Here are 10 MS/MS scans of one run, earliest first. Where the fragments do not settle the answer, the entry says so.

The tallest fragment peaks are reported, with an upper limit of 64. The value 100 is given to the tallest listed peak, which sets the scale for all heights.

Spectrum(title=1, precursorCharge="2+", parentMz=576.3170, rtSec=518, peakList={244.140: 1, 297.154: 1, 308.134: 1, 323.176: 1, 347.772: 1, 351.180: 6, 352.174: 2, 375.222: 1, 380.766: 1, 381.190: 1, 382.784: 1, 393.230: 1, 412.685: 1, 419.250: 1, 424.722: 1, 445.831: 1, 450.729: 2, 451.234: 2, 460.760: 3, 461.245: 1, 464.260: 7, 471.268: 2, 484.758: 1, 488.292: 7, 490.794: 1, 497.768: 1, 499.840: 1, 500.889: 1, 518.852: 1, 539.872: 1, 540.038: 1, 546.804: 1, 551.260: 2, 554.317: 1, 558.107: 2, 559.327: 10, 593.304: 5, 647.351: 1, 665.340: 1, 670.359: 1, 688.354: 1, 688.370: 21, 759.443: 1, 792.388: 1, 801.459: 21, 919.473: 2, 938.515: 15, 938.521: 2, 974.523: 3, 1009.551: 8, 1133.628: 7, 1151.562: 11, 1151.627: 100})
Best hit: AAAHLEAGAK[+57.0215]R (0.70)
Ion assignments: 297.154 is b6 2+ | 351.180 is b4 | 352.174 is b8-H2O 2+ | 460.760 is y8-H2O 2+ | 461.245 is y8-NH3 2+ | 464.260 is b5 | 471.268 is y4-NH3 | 488.292 is y4 | 559.327 is y5 | 593.304 is b6 | 670.359 is y6-H2O | 688.370 is y6 | 792.388 is b9 | 801.459 is y7 | 938.515 is y8 | 1009.551 is y9 | 1151.627 is p

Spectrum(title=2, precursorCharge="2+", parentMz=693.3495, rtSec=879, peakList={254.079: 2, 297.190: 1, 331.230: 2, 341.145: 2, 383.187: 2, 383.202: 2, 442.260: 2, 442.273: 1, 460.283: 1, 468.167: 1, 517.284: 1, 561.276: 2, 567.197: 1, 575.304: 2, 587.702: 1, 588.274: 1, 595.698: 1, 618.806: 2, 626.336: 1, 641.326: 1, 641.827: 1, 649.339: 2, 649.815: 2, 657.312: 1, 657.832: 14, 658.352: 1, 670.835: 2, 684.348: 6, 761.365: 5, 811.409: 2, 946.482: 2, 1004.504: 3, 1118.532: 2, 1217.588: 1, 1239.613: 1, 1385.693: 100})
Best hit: APVDGK[+57.0215]ADDELAK (0.75)
Ion assignments: 331.230 is y3 | 383.187 is b4 | 442.260 is y4-H2O | 460.283 is y4 | 575.304 is y5 | 657.832 is y12 2+ | 684.348 is p-H2O 2+ | 761.365 is y7 | 811.409 is b8 | 946.482 is y8 | 1118.532 is y10 | 1217.588 is y11 | 1385.693 is p

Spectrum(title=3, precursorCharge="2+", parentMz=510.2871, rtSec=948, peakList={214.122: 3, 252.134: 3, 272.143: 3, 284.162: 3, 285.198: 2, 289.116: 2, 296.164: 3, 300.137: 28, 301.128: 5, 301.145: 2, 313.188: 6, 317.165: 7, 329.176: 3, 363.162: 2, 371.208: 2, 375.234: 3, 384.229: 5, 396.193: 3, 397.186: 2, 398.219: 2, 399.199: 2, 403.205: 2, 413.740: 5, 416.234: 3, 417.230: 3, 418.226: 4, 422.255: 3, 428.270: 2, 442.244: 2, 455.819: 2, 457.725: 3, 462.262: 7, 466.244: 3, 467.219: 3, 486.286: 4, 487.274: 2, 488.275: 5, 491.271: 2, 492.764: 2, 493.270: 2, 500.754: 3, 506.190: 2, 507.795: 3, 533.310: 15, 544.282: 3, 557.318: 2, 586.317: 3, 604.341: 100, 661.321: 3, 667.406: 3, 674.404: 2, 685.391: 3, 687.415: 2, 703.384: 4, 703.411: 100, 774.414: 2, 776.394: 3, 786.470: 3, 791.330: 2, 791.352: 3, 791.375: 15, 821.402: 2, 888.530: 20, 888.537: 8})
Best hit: MK[+57.0215]VAASSLR (0.75)
Ion assignments: 300.137 is b2-NH3 | 317.165 is b2 | 375.234 is y3 | 398.219 is b3-H2O | 399.199 is b3-NH3 | 416.234 is b3 | 462.262 is y4 | 487.274 is b4 | 533.310 is y5 | 604.341 is y6 | 685.391 is y7-H2O | 703.411 is y7 | 888.530 is y8

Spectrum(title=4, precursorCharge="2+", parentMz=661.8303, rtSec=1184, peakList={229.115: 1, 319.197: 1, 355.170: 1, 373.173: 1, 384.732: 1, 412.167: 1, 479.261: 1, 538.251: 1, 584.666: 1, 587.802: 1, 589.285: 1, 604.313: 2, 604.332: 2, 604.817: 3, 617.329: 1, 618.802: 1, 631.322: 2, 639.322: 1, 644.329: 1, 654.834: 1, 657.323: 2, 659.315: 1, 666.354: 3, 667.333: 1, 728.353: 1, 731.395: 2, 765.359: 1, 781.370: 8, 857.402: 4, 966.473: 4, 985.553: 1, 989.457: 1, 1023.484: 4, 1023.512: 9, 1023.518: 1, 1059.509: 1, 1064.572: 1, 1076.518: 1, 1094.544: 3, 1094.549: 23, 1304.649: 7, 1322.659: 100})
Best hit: DLAGK[+57.0215]DAEFATK (0.75)
Ion assignments: 229.115 is b2 | 319.197 is y3 | 538.251 is b10 2+ | 604.313 is y11 2+ | 604.817 is y11 2+ isotope | 639.322 is b6-H2O | 657.323 is b6 | 666.354 is y6 | 728.353 is b7 | 781.370 is y7 | 857.402 is b8 | 966.473 is y8 | 1023.512 is y9 | 1076.518 is y10-H2O | 1094.549 is y10 | 1322.659 is p

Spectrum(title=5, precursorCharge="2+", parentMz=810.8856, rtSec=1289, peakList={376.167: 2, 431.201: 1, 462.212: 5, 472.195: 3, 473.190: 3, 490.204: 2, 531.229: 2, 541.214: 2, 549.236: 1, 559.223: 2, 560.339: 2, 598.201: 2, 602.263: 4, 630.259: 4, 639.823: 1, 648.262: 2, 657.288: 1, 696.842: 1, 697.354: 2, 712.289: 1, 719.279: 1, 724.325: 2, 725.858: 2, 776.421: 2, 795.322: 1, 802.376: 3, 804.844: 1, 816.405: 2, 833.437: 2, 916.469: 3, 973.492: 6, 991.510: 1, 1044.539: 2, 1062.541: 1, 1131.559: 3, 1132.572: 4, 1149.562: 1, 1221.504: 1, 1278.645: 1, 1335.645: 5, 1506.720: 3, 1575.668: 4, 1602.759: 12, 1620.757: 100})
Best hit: GGGGGGFS[-18.0106]AGTGESGTGVVK (0.80); alternatively GGGGGGFSAGT[-18.0106]GESGTGVVK (0.10)
The doubt is over which residue is modified.
Protein: Cold shock protein (cspC, D9HP82)
Ion assignments (best match): 462.212 is a7 | 472.195 is b7-H2O | 490.204 is b7 | 531.229 is a8 | 541.214 is b8-H2O | 559.223 is b8 | 560.339 is y6 | 630.259 is b9 | 639.823 is y14 2+ | 696.842 is y16 2+ | 776.421 is y8 | 802.376 is p-NH3 2+ | 816.405 is y9-NH3 | 833.437 is y9 | 916.469 is y10-H2O | 973.492 is y11-H2O | 991.510 is y11 | 1044.539 is y12-H2O | 1062.541 is y12 | 1131.559 is y13 | 1132.572 is y13 isotope | 1278.645 is y14 | 1335.645 is y15 | 1506.720 is y18 | 1620.757 is p

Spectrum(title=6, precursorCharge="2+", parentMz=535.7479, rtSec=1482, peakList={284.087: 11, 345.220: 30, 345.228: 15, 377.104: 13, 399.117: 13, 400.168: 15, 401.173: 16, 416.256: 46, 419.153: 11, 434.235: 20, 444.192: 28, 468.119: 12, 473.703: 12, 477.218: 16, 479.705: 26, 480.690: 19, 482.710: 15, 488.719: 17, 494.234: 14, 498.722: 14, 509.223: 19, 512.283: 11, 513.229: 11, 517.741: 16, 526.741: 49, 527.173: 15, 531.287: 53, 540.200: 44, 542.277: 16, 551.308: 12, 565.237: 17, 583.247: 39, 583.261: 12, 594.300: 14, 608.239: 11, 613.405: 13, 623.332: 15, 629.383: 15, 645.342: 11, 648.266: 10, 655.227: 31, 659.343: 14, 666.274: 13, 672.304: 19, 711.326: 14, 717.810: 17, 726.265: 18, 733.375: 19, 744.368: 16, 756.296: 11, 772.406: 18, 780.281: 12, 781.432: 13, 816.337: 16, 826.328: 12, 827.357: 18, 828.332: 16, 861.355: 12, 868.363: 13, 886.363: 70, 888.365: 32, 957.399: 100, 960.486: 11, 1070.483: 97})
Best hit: IAAMEDAGIR and an aluminium ion in place of three protons (+23.958 Da), position not fixed by the fragments (0.90)
Protein: Succinate--CoA ligase [ADP-forming] subunit alpha (sucD, A0A0H3C3C4)
Ion assignments: 345.228 is y3 | 416.256 is y4 | 526.741 is p-H2O 2+ | 531.287 is y5 | 540.200 is b5 | 655.227 is b6 | 666.274 is y6-H2O | 726.265 is b7 | 868.363 is y8-H2O | 886.363 is y8 | 957.399 is y9 | 1070.483 is p

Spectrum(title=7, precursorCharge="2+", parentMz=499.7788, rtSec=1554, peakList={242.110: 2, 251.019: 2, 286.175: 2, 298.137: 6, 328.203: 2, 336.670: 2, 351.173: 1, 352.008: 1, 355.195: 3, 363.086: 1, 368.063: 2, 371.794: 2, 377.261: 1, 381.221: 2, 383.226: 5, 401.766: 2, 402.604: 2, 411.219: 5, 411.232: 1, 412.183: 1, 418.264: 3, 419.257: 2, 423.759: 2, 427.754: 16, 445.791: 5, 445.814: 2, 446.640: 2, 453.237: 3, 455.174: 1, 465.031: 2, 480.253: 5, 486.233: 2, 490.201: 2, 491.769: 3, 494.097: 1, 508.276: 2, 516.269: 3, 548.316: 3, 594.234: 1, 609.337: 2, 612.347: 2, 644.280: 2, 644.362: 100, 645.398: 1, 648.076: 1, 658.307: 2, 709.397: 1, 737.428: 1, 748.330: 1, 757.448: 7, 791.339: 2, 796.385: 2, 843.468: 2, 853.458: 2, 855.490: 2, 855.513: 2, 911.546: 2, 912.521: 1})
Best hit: SGPLPEAISK (0.50)
Ion assignments: 242.110 is b3 | 298.137 is int. PEA | 355.195 is b4 | 418.264 is y4 | 427.754 is y8 2+ | 508.276 is int. PLPEA | 644.362 is y6 | 757.448 is y7

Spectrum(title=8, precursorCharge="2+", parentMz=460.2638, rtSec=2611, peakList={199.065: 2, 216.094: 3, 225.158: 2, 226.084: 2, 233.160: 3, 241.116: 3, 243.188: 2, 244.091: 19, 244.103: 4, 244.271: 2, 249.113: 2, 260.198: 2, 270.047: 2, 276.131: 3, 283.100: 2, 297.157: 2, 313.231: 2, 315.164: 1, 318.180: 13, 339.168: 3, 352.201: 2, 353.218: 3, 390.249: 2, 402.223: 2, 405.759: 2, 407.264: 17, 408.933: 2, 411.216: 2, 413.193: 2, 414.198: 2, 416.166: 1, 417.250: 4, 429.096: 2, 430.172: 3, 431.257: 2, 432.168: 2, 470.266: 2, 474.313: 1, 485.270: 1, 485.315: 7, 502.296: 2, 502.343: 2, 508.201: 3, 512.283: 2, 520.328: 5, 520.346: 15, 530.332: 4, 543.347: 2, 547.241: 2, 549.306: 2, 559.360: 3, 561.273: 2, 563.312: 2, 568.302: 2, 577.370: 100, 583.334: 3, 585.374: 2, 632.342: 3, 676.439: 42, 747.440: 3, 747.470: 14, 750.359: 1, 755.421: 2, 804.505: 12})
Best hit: N[+0.9840]GAVGLFLK (0.99)
Calculated mass: 918.5175 Da
Matched intensity: 67%
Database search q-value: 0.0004
Protein: Ribosomal RNA small subunit methyltransferase G (rsmG, B8GW32)
Stretches of unproven order: L8-K9
Ion assignments: 216.094 is a3 | 226.084 is b3-H2O | 244.091 is b3 | 260.198 is y2 | 318.180 is int. GLF | 407.264 is y3 | 417.250 is int. VGLF | 520.346 is y4 | 577.370 is y5 | 676.439 is y6 | 747.470 is y7 | 755.421 is b8-H2O | 804.505 is y8

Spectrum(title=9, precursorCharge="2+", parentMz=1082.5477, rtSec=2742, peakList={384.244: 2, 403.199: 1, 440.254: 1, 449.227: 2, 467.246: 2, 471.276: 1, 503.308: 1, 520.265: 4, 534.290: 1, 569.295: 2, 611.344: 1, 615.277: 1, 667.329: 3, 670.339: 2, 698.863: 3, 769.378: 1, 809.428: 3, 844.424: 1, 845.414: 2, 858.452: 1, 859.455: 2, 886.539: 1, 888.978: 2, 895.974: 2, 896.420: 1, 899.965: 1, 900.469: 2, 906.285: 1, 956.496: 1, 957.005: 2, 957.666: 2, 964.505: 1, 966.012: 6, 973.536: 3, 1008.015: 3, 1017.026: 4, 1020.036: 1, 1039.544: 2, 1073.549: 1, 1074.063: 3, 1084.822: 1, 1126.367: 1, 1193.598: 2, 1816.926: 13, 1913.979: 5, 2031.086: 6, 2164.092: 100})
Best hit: APTLGETFRPPTQTFATITD (0.99)
Calculated mass: 2163.0848 Da
Matched intensity: 70%
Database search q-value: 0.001
Protein: TonB-dependent outer membrane receptor ChvT (chvT, A0A0H3CCA6)
Stretches of unproven order: A1-G5, F8-T12, I18-T19
Ion assignments: 440.254 is b5 | 449.227 is y4 | 520.265 is y5 | 569.295 is b6 | 667.329 is y6 | 670.339 is b7 | 698.863 is b13 2+ | 858.452 is b16 2+ | 896.420 is y8 | 899.965 is b17-H2O 2+ | 900.469 is b17-NH3 2+ | 956.496 is b9-NH3 | 957.005 is b18-NH3 2+ | 1073.549 is p-H2O 2+ | 1816.926 is b17 | 2031.086 is b19 | 2164.092 is p

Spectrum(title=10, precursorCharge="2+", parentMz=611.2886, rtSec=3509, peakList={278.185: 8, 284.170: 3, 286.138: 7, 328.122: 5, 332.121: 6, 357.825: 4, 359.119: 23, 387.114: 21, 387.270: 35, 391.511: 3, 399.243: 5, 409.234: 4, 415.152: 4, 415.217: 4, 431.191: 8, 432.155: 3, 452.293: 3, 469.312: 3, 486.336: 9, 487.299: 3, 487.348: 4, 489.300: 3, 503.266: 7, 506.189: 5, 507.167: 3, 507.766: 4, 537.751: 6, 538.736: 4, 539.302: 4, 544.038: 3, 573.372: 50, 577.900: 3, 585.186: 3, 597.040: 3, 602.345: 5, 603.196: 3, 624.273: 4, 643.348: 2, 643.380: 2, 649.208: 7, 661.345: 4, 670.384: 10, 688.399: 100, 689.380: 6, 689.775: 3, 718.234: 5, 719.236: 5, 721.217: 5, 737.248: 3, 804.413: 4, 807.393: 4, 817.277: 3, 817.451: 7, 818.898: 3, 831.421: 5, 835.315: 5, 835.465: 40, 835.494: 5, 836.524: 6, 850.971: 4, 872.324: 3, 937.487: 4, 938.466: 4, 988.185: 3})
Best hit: C[+39.9949]GWFDSVLVR (0.70)
Ion assignments: 278.185 is y5-H2O 2+ | 359.119 is a3 | 387.114 is b3 | 387.270 is y3 | 409.234 is y7-H2O 2+ | 415.217 is int. DSVL | 469.312 is y4-NH3 | 486.336 is y4 | 573.372 is y5 | 649.208 is b5 | 670.384 is y6-H2O | 688.399 is y6 | 718.234 is b6-H2O | 817.451 is y7-H2O | 835.315 is b7 | 835.465 is y7

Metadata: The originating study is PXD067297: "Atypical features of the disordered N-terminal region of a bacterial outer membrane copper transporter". The sample was taken from Caulobacter vibrioides NA1000. The sample: strain: NA1000; medium: PYE. Peptides were generated by digestion with trypsin. Instrument used: timsTOF Pro.